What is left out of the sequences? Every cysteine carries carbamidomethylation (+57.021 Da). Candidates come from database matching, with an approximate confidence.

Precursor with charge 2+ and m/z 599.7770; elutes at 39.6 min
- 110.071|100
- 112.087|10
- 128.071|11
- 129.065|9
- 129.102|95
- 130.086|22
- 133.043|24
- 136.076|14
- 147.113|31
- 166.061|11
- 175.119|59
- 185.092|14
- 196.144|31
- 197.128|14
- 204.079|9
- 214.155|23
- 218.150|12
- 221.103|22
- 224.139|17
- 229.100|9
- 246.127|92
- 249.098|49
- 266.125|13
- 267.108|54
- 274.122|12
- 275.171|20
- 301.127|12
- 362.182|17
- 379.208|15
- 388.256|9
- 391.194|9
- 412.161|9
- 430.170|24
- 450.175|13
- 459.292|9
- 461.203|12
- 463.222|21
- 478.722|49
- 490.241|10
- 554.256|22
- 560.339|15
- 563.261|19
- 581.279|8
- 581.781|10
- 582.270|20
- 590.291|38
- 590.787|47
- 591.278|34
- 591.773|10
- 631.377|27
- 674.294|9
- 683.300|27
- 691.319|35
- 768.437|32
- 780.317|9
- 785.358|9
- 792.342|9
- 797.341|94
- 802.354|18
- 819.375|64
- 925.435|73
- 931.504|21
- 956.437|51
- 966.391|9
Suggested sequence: CLKNEYSER
Confidence: 0.99
Calculated monoisotopic mass: 1197.5448 Da; Error: -4.5 ppm; Matched intensity: 27%; Bond coverage: 6 of 8; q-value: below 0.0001; Species: Mus musculus
Ions assigned:
- 110.071|100 <none>
- 112.087|10 <imm. R-NH3>
- 128.071|11 <none>
- 129.065|9 <none>
- 129.102|95 <none>
- 130.086|22 <none>
- 133.043|24 <a1>
- 136.076|14 <imm. Y>
- 147.113|31 <none>
- 166.061|11 <none>
- 175.119|59 <y1>
- 185.092|14 <none>
- 196.144|31 <none>
- 197.128|14 <none>
- 204.079|9 <none>
- 214.155|23 <none>
- 218.150|12 <none>
- 221.103|22 <none>
- 224.139|17 <none>
- 229.100|9 <none>
- 246.127|92 <a2>
- 249.098|49 <none>
- 266.125|13 <none>
- 267.108|54 <none>
- 274.122|12 <b2>
- 275.171|20 <none>
- 301.127|12 <none>
- 362.182|17 <none>
- 379.208|15 <none>
- 388.256|9 <none>
- 391.194|9 <y3>
- 412.161|9 <none>
- 430.170|24 <none>
- 450.175|13 <none>
- 459.292|9 <none>
- 461.203|12 <none>
- 463.222|21 <y7++>
- 478.722|49 <none>
- 490.241|10 <none>
- 554.256|22 <y4>
- 560.339|15 <none>
- 563.261|19 <none>
- 581.279|8 <none>
- 581.781|10 <none>
- 582.270|20 <none>
- 590.291|38 <none>
- 590.787|47 <none>
- 591.278|34 <none>
- 591.773|10 <none>
- 631.377|27 <none>
- 674.294|9 <none>
- 683.300|27 <y5>
- 691.319|35 <none>
- 768.437|32 <none>
- 780.317|9 <y6-NH3>
- 785.358|9 <none>
- 792.342|9 <none>
- 797.341|94 <y6>
- 802.354|18 <none>
- 819.375|64 <none>
- 925.435|73 <y7>
- 931.504|21 <none>
- 956.437|51 <none>
- 966.391|9 <none>
Likely interfering peptide: EHYHATALGAK [z=2] - y1 147.113, y2 218.150, b2 267.108, y3 275.171, y4 388.256, b3 430.170, y5 459.292, y6 560.339, y7 631.377, y8 768.437, y9 931.504

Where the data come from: Organism of origin: Mus musculus. The peptides come from proteins digested with trypsin. Mass spectrometer Orbitrap Exploris 480, fragmentation HCD.